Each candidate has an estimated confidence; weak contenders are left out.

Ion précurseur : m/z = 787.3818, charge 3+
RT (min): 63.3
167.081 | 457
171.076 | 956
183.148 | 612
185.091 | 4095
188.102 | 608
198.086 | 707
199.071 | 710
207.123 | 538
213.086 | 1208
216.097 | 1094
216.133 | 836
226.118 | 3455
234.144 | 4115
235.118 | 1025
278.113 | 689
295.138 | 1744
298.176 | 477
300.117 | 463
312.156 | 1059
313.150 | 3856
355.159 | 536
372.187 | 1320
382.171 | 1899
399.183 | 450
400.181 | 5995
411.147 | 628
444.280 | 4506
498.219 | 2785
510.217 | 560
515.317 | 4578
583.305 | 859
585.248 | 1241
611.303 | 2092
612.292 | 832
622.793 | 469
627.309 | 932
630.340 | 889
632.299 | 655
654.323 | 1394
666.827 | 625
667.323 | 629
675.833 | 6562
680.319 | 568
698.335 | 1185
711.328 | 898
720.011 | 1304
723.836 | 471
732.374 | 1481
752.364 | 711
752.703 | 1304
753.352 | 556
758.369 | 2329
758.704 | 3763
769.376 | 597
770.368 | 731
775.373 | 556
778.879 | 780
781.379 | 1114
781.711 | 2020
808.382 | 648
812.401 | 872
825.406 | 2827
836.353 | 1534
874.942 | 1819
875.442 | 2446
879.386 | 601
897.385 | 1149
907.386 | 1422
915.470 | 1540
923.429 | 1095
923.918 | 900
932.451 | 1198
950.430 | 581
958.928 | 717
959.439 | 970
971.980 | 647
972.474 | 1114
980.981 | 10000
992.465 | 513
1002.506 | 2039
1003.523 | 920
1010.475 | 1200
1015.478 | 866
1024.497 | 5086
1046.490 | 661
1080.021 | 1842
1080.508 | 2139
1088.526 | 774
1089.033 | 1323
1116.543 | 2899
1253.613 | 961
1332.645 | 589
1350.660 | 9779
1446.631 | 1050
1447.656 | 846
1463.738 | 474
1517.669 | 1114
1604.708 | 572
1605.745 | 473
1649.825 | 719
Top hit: SPQSPDVGEIPHNSGVEDAPISK (0.99)
Formula: C100H158N28O38 | Calculated monoisotopic mass: 2359.1292 Da | Bonds covered: 17 of 22 | Protein match: LIM domain and actin binding 1 (Lima1, G3HX69) | Residues: 478-500 | Protein's organism: Cricetulus griseus | Neutral mass: 2359.124 Da | Stretches of unproven order: G8-E9, G15-E17, P20-I21, S22-K23
Annotated peaks: y(2) +SK 234.144 | y(4) +PI 444.280 | y(5) +A 515.317 | y(6) +D 630.340 | y(9) +GVE 915.470 | y(10) +S 1002.506 | y(11) +N 1116.543 | y(12) +H 1253.613 | y(12)++ 627.309 | y(13) +P 1350.660 | y(13)++ 675.833 | y(14) +I 1463.738 | y(14)++ 732.374 | y(16)++ +GE 825.406 | y(17)++ +V 874.942 | y(18)++ +D 932.451 | y(19)++ +P 980.981 | y(20)++ +S 1024.497 | y(21)++ +Q 1088.526 | y(22)+++ +P 758.369 | b(2) +SP 185.091 | b(3) +Q 313.150 | b(4) +S 400.181 | b(7) +PDV 711.328 | b(9) +GE 897.385 | b(10) +I 1010.475 | b(12)++ +PH 622.793 | b(19)++ 958.928 | y(2)-H2O 216.133 | y(13)-H2O 1332.645 | y(13)-H2O++ 666.827 | y(13)-NH3++ 667.323 | y(19)-H2O++ 971.980 | y(19)-NH3++ 972.474 | y(21)-NH3++ 1080.021 | b(2)-H2O 167.081 | b(3)-H2O 295.138 | b(4)-H2O 382.171 | b(9)-H2O 879.386 | b(10)-H2O 992.465 | a(4) 372.187 | precursor-H2O+++ 781.379 | precursor-NH3+++ 781.711 | internal-QS-CO 188.102 | internal-QS-H2O 198.086 | internal-PH-CO 207.123 | internal-PD 213.086 | internal-QS 216.097 | internal-PQ 226.118 | internal-PH 235.118 | internal-PIS 298.176 | internal-SPD 300.117 | internal-PDV 312.156 | internal-SPDV 399.183 | internal-PDVGE 498.219 | internal-PDVGEI 611.303 | y(22)+++ isotope 758.704 | y(17)++ isotope 875.442 | y(21)++ isotope 1089.033

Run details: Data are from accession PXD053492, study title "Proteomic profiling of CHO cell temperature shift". Species sampled: Cricetulus griseus. Sample conditions: strain: CHO-K1 (monoclonal antibody producing); material: cells; medium: SFM-II; treatment: temperature shift to 31 °C. The digestion used trypsin. Instrument and fragmentation method: Orbitrap Eclipse, HCD.